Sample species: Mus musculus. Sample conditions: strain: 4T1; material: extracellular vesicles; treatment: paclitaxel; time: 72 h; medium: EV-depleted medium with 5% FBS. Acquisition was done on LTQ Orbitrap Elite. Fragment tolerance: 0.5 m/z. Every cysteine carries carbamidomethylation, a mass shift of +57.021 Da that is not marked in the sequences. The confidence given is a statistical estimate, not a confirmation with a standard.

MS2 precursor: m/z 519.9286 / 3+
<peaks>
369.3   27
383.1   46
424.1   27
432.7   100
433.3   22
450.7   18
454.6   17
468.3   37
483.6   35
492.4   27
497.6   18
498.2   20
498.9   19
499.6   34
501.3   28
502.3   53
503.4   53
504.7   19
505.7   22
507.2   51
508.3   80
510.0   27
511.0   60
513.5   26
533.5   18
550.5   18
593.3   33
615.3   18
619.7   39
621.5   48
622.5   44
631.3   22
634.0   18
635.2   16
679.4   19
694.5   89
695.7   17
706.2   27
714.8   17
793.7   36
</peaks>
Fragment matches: no ion series assigned
Candidate sequences: no reliable match
Observed mass: 1556.764 Da